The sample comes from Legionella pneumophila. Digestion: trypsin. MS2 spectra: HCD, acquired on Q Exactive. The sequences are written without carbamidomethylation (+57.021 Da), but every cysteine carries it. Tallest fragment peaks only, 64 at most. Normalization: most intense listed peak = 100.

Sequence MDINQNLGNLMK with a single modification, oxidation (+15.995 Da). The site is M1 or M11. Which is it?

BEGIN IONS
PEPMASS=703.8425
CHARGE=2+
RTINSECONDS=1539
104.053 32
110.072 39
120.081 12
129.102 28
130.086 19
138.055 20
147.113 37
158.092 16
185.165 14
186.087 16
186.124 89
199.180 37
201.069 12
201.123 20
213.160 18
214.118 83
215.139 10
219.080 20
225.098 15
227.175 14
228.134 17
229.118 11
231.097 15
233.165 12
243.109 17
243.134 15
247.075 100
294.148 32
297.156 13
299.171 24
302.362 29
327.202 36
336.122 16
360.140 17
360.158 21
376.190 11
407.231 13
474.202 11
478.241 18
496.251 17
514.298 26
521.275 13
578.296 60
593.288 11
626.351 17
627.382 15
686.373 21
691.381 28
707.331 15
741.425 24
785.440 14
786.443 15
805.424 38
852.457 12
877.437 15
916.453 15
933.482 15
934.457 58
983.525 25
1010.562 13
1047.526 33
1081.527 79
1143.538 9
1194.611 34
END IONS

The peptide is MDINQNLGNLM(ox)K; the site is M11. The observation of b2+ at 247.075, y5+ at 578.296 and y7+ at 805.424 is consistent with M11 and inconsistent with M1.

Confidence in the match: 99%
Fragment assignments: 104.05 = M immonium, 129.10 = y1-H2O+, 130.09 = y1-NH3+, 147.11 = y1+, 219.08 = a2+, 247.08 = b2+, 294.15 = y2+, 360.16 = b3+, 407.23 = y3+, 474.20 = b4+, 514.30 = y5-CH4SO+, 521.28 = y4+, 578.30 = y5+, 627.38 = y6-CH4SO+, 691.38 = y6+, 741.43 = y7-CH4SO+, 805.42 = y7+, 916.45 = y8-NH3+, 933.48 = y8+, 983.53 = y9-CH4SO+, 1047.53 = y9+